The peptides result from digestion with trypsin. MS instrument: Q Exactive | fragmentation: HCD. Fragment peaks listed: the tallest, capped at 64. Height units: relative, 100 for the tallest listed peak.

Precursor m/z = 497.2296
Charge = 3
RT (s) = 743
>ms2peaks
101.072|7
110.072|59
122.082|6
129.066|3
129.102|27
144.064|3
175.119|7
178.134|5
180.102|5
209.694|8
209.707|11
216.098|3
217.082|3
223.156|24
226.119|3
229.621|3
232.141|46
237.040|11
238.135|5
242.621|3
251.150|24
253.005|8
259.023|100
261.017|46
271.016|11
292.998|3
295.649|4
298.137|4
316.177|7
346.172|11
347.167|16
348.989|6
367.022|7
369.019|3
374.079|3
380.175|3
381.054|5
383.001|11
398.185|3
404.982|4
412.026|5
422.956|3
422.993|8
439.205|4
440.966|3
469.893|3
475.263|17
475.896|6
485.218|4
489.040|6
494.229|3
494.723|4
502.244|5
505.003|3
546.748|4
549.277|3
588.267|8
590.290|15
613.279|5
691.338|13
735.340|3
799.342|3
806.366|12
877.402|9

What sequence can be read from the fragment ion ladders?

Charge 3+ and m/z 497.2296 put the neutral mass of the precursor at 1488.667 Da.

y ladder, starting at 19.018 for water plus a proton, read from the C-terminus:
y1 175.119: +156.101 = R
y2 232.141: +57.022 = G
y3 347.167: +115.026 = D
y4 475.263: +128.096 = K
y5 590.290: +115.027 = D
y6 691.338: +101.048 = T
y7 806.366: +115.028 = D
y8 877.402: +71.036 = A
Interval from the last y ion to the full peptide (MH+): 612.27 = residues not identified by this step

Starting from a proton (1.007), the b series reads from the N-terminus:
b2 251.150: +250.143 = possibly H + L/I
b3 398.185: +147.035 = M(+15.99)
b4 485.218: +87.033 = S
b5 613.279: +128.061 = Q
b(n) 799.342: +186.063 = possibly W, or A + D, or E + G

Putting the steps together: [250.143 Da]M[Oxidation]SQADTDKDGR. This is not a full sequence.

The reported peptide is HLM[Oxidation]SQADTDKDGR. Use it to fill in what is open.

- HL: calculated 250.143, observed 250.143
Calculated mass 1488.663 Da; observed 1488.667 Da.

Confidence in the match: 0.99
Ions assigned: 101.07 [immonium Q], 110.07 [immonium H], 175.12 [y1], 216.10 [internal SQ], 217.08 [internal DT], 223.16 [a2], 229.62 [y4-NH3²⁺], 232.14 [y2], 238.14 [y4²⁺], 251.15 [b2], 295.65 [y5²⁺], 298.14 [b5-H2O²⁺], 346.17 [y6²⁺], 347.17 [y3], 380.18 [b3-H2O], 398.19 [b3], 439.21 [y8²⁺], 475.26 [y4], 475.90 [p-CH4SO³⁺], 485.22 [b4], 494.23 [y9-H2O²⁺], 494.72 [y9-NH3²⁺], 546.75 [y10²⁺], 549.28 [b5-CH4SO], 590.29 [y5], 613.28 [b5], 691.34 [y6], 735.34 [b7-CH4SO], 799.34 [b7], 806.37 [y7], 877.40 [y8]